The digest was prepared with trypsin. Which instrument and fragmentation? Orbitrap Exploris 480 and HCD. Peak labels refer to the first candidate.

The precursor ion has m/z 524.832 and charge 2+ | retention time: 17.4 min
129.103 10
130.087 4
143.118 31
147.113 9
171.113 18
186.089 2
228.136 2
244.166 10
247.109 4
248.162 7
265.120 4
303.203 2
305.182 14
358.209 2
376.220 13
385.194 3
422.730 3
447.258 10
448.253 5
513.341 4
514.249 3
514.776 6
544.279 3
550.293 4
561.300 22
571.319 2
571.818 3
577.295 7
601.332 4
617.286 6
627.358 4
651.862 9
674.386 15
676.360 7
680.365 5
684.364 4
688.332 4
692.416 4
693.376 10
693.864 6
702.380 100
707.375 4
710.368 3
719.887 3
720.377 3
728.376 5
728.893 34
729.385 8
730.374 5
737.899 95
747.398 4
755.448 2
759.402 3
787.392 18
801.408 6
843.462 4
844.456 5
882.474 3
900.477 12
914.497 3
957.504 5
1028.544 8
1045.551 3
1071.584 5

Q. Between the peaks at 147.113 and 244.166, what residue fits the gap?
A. gap=97.053; residue=proline (P); residue mass=97.053

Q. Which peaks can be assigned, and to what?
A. 147.113 is y1; 244.166 is y2; 171.113 is b2; 228.136 is b3; 692.416 is b7; 129.103 is y1-H2O; 130.087 is y1-NH3; 143.118 is a2

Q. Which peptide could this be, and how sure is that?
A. AVGHTLIIPK
Estimated confidence: 98%

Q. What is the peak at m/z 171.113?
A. The ion at m/z 171.113 is b2, corresponding to the first 2 residues (AV), charge 1+.